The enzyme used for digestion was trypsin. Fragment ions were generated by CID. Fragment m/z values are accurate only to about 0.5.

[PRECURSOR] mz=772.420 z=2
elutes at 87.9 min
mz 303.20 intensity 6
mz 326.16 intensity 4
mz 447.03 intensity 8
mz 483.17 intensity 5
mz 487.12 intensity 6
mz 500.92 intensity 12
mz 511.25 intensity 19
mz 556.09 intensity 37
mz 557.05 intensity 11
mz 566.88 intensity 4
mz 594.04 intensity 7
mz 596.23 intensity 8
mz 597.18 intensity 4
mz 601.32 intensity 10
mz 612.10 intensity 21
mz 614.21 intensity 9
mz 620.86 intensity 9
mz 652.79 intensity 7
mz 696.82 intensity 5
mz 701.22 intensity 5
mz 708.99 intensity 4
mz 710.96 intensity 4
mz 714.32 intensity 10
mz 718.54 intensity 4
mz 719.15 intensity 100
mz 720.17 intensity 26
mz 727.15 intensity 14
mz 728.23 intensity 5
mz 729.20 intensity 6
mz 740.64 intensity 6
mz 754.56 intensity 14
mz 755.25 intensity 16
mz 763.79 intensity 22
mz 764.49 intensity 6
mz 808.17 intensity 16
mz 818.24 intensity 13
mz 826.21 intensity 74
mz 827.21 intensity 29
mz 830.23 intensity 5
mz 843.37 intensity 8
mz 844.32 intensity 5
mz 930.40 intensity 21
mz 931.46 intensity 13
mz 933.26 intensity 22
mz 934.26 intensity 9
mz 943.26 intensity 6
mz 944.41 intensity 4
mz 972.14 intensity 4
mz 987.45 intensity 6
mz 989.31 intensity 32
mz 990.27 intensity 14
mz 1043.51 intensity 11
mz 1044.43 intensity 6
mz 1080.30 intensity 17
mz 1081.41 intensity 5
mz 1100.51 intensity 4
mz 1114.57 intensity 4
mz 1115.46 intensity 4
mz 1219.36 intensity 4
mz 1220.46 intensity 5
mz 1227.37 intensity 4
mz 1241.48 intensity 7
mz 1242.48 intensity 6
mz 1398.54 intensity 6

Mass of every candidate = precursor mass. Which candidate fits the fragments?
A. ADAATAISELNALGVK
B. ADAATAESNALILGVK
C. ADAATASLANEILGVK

A: ADAATAISELNALGVK. Matched b and y ions: 14 for A, 6 for B and 7 for C.

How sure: 99%
Assignments:
m/z 303.20: y3
m/z 483.17: b6-H2O
m/z 487.12: y5
m/z 596.23: b7-H2O
m/z 601.32: y6
m/z 614.21: b7
m/z 701.22: b8
m/z 714.32: y7
m/z 830.23: b9
m/z 843.37: y8
m/z 844.32: y8+i
m/z 930.40: y9
m/z 931.46: y9+i
m/z 943.26: b10
m/z 944.41: b10+i
m/z 1043.51: y10
m/z 1044.43: y10+i
m/z 1100.51: a12
m/z 1114.57: y11
m/z 1241.48: b13
m/z 1242.48: b13+i